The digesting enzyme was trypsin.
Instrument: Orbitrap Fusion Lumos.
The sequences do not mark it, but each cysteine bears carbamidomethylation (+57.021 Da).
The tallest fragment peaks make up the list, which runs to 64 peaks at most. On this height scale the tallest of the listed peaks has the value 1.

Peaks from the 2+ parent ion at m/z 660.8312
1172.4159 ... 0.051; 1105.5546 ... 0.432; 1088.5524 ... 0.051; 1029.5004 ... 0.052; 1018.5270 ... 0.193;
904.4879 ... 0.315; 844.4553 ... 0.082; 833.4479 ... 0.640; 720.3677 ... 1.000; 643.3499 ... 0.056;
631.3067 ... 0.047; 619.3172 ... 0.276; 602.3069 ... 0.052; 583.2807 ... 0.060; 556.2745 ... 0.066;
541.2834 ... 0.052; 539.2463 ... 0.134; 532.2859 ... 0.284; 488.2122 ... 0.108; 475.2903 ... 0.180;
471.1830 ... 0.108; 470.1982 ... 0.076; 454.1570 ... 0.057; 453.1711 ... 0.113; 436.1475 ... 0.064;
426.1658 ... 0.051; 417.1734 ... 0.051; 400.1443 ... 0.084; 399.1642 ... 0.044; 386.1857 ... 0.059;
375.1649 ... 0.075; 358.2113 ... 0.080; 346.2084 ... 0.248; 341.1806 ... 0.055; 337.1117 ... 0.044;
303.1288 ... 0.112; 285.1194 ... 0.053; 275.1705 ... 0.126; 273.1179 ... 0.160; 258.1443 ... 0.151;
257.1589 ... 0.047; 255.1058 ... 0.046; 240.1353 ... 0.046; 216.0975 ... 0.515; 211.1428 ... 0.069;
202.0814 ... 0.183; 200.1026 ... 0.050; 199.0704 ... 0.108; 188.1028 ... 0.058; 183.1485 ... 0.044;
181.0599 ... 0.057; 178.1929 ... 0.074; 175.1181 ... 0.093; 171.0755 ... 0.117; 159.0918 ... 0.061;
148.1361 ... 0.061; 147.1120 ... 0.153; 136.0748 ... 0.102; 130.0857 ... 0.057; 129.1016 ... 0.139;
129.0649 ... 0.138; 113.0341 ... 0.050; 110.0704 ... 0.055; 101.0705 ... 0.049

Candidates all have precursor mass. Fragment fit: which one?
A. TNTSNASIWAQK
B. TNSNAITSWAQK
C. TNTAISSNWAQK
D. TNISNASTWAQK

Candidate B.

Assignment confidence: very high
Explained peaks: y1 (147.1120); y2 (275.1705); y3 (346.2084); y4 (532.2859); y5 (619.3172); y6 (720.3677); y7 (833.4479); y8 (904.4879); y9 (1018.5270); y10 (1105.5546); b2 (216.0975); b3 (303.1288); b4 (417.1734); b5 (488.2122); y1-H2O (129.1016); y1-NH3 (130.0857); y2-H2O (257.1589); y2-NH3 (258.1443); b2-NH3 (199.0704); b3-H2O (285.1194); b4-H2O (399.1642); b4-NH3 (400.1443); b5-H2O (470.1982); b5-NH3 (471.1830); b6-H2O (583.2807); a2 (188.1028); internal AQ (200.1026); internal NS (202.0814); internal SNA-H2O (255.1058); internal SNA (273.1179); internal TSW (375.1649); Q immonium (101.0705); W immonium (159.0918)